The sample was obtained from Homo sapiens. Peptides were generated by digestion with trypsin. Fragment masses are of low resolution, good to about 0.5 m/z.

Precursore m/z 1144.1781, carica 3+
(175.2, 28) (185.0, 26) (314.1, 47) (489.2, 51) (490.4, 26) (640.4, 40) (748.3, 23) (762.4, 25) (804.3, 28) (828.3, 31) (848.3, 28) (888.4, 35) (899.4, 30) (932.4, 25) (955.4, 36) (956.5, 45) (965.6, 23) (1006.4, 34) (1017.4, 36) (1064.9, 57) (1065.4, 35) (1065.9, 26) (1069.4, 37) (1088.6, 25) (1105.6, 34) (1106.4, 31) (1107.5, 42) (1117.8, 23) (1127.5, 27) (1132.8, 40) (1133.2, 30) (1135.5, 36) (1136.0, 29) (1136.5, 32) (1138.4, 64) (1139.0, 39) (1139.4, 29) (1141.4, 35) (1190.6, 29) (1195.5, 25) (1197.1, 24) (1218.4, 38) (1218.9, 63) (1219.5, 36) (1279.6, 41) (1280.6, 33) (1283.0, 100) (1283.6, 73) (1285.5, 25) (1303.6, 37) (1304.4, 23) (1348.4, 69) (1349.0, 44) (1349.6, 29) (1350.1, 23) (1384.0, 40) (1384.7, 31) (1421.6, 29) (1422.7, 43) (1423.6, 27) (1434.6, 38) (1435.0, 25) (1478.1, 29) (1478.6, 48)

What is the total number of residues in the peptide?
33 amino acid residues.

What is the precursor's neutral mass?
3429.512 Da, the result of (m/z minus 1.00728) times 3.

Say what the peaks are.
y1 +R 175.2 | y4 +SQV 489.2 | y7 +AED 804.3 | y8 +Q 932.4 | y9 +H 1069.4 | y11 +PL 1279.6 | y11++ 640.4 | y19++ 1064.9 | y20++ +H 1132.8 | y23++ +GGG 1218.9 | y25++ +GA 1283.0 | y26++ +M 1348.4 | y27++ +A 1384.0 | y28++ +T 1434.6 | y28+++ 956.5 | y29++ +S 1478.1 | b2 +SP 185.0 | b3 +E 314.1 | b14 1303.6 | b14-H2O 1285.5 | p-H2O+++ 1138.4 | y11 M+1 1280.6 | b14 M+1 1304.4

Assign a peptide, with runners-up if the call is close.
* SPEYSTAMGAGGGHPEAFESSTPLHQAEDSQVR (99%)

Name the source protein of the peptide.
Alpha-2-macroglobulin-like protein 1 (A2ML1, A8K2U0), residues 698 to 730.

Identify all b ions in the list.
b2, b3 and b14.